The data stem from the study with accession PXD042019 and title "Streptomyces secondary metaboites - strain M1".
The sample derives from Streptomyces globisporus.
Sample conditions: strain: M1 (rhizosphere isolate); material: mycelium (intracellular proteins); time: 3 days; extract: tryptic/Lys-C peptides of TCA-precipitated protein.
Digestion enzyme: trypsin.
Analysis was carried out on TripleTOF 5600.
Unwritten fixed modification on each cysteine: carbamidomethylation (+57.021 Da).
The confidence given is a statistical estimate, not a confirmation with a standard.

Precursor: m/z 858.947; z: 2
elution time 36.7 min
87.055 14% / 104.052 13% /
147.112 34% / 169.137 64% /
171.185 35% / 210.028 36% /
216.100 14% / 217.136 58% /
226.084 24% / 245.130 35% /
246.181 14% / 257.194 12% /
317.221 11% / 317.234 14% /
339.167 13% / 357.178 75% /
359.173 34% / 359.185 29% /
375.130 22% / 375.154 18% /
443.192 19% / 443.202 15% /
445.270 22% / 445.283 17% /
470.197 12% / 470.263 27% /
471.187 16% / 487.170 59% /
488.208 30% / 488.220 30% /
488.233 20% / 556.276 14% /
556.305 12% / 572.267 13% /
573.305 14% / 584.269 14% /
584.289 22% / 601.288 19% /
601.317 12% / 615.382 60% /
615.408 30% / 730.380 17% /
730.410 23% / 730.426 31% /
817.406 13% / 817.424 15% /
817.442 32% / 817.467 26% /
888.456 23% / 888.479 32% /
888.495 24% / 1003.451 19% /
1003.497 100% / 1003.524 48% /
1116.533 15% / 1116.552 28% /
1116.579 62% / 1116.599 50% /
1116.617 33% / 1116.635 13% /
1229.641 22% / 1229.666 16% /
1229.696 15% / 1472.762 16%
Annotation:
immonium N: 87.06
immonium M: 104.05
y1: 147.11
a2: 217.14
b2: 245.13
y2: 246.18
y3: 317.22
internal NEL-H2O: 339.17
internal NEL: 357.18
b3: 359.17
y5: 445.28
internal NELL: 470.26
b4-NH3: 471.19
b4: 488.22
b5-NH3: 584.27
y7: 615.38
y8: 730.41
y9: 817.44
y10: 888.48
y11: 1003.50
y12: 1116.60
y13: 1229.67
y15: 1472.76
Ranked matches:
#1 LMNELLDASN(deam)GLGAAVK: very strong, 99%
Modified residues: deamidation on N10; Chemical formula: C73H125N19O26S; Backbone bonds with an ion: 13 of 16; From protein: Small ribosomal subunit protein uS7 (rpsG, A0ABM9GTD9); Neutral mass: 1715.879 Da; Residues whose order the peaks leave open: L1-M2, G11-L12, G13-A14